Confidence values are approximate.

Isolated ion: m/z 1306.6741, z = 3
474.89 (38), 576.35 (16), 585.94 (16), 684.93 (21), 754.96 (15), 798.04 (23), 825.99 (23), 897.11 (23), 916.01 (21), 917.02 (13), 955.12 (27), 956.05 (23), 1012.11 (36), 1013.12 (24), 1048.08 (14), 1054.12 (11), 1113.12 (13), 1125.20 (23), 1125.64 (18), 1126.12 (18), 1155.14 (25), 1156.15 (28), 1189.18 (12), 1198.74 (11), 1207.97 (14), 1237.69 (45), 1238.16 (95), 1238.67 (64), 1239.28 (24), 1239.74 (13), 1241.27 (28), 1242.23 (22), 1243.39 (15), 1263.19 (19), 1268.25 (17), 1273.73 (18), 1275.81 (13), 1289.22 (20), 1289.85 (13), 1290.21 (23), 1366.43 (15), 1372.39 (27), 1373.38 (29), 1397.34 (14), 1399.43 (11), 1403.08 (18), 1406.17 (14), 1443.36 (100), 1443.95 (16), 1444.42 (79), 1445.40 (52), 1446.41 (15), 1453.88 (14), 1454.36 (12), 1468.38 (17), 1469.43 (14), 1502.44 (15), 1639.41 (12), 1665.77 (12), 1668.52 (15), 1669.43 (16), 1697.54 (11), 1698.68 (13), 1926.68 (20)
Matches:
1) [+229.1629]-QVEVIVDTGAMAPGAPQVQAEEAELTVEAGHTATLR [firm, 99%]
Molecular formula: C165[13C]4H278N45[15N]O58S
Calculated mass: 3917.0043 Da
Explained intensity: 47%
Bonds covered: 19 of 35
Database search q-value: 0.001
Protein's organism: Homo sapiens
Precursor neutral mass: 3917.000 Da
Stretches of unproven order: Q1-E3, G9-A10, G14-A15, P16-E22, G30-R36
Marked peaks: 1443.36 b12, 1238.16 y24++, 1012.11 b7, 1241.27 b10, 955.12 y9, 1372.39 b11, 1155.14 y11, 1013.12 b7 isotope, 798.04 b5, 897.11 b6, 825.99 y8, 1125.20 y21++, 1242.23 b10 isotope, 684.93 b4, 1273.73 y25++, 1403.08 y28++, 1268.25 y12, 1468.38 y14, 1669.43 b15 isotope, 585.94 b3, 754.96 y7, 1668.52 b15, 1397.34 y13, 1453.88 y29++, 1469.43 y14 isotope, 1189.18 y23++, 1054.12 y10

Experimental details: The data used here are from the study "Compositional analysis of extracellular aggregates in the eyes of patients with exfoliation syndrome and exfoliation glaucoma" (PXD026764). Derived from Homo sapiens. Lens capsule and aqueous humor from cataract surgery patients with exfoliation syndrome or exfoliation glaucoma were compared with cataract controls using TMT proteomics. The aim was to define the composition of exfoliation material and find biomarkers. Recorded for this sample: material: lens capsule; fraction: 21% acetonitrile elution step. Protein digestion was performed with trypsin. Precursors were fragmented using CID; instrument: Orbitrap Fusion. Fragment tolerance: 0.5 m/z.